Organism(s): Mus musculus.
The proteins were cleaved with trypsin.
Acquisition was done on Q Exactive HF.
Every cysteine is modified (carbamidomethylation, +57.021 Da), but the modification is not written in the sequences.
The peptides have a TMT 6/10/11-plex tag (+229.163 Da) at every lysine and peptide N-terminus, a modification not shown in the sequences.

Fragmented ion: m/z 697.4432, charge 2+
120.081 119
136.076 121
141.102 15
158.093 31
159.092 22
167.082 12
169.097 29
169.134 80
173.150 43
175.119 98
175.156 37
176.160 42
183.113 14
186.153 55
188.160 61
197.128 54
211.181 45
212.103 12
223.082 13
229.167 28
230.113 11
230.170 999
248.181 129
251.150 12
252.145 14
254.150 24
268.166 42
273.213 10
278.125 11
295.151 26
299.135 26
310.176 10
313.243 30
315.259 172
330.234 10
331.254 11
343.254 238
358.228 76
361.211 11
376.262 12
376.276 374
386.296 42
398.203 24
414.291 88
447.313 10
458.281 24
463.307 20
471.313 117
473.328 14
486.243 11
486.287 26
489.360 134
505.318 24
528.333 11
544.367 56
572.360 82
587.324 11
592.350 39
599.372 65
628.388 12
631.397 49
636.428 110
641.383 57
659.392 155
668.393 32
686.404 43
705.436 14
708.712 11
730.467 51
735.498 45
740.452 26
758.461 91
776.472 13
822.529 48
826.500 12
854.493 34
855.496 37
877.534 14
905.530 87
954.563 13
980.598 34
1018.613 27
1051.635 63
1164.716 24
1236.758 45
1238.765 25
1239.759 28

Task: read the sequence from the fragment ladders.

Precursor m/z 697.4432 at 2+ works out to 1392.872 Da neutral mass.

y series, read from the C-terminus, starting from water plus a proton (19.018):
y1 376.276: +357.258 = K(+229.16)
y2 489.360: +113.084 = L/I
y3 636.428: +147.068 = F
y4 735.498: +99.070 = V
y5 822.529: +87.031 = S
y7 980.598: +158.069 = a gap (could be A + S, or G + T, in either order)
y8 1051.635: +71.037 = A
Taking the last y ion from MH+ leaves 342.24 = L/I with the terminal +229.16

b ladder, starting at 1.007 for a proton, read from the N-terminus:
b1 343.254: +342.247 = L/I with the terminal +229.16
b2 414.291: +71.037 = A
b3 471.313: +57.022 = G
b4 572.360: +101.047 = T
b5 659.392: +87.032 = S
b6 758.461: +99.069 = V
b7 905.530: +147.069 = F
b8 1018.613: +113.083 = L/I
Taking water and the last b ion from MH+ leaves 357.26 = K(+229.16)

For the matched peptide, LAGTSVFLK, the calculated mass is 1392.875 Da. The steps do not tell L from I, so the letters chosen there are not shown by the ladders.

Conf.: secure, 99%
Peak labels:
m/z 120.081: immonium F
m/z 212.103: internal AGT-H2O
m/z 230.113: internal AGT
m/z 230.170: intact tag
m/z 315.259: a1
m/z 343.254: b1
m/z 376.276: y1
m/z 386.296: a2
m/z 414.291: b2
m/z 471.313: b3
m/z 489.360: y2
m/z 544.367: a4
m/z 572.360: b4
m/z 631.397: a5
m/z 636.428: y3
m/z 641.383: b5-H2O
m/z 659.392: b5
m/z 730.467: a6
m/z 735.498: y4
m/z 740.452: b6-H2O
m/z 758.461: b6
m/z 822.529: y5
m/z 877.534: a7
m/z 905.530: b7
m/z 980.598: y7
m/z 1018.613: b8
m/z 1051.635: y8